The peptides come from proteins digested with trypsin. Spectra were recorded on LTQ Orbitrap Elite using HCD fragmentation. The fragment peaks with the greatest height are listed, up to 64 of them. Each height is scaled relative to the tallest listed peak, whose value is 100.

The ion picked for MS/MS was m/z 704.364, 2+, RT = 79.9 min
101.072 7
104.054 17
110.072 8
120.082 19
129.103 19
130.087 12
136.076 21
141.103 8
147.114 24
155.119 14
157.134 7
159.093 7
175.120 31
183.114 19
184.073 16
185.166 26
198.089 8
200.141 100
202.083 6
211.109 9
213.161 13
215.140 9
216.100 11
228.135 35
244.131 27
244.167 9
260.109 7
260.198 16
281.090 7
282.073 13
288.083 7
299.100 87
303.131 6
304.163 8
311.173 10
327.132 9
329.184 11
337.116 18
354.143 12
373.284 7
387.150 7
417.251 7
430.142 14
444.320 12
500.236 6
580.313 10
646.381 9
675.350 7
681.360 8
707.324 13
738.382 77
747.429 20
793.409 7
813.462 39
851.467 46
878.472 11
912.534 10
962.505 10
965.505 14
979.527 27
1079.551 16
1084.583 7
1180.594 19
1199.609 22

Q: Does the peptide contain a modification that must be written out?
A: No reportable modification.

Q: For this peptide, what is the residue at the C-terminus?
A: Lysine (K).

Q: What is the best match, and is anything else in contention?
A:
* NLTNSMTSDALLK (0.99)

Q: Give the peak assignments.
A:
- imm M, 104.054
- y1-H2O, 129.103
- y1-NH3, 130.087
- y1, 147.114
- a2, 200.141
- b2-NH3, 211.109
- b2, 228.135
- y2, 260.198
- internal TNS, 303.131
- b3-H2O, 311.173
- b3, 329.184
- y3, 373.284
- y4, 444.320
- y6, 646.381
- y7, 747.429
- y8, 878.472
- y9, 965.505
- y10, 1079.551
- y11, 1180.594

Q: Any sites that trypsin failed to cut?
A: No.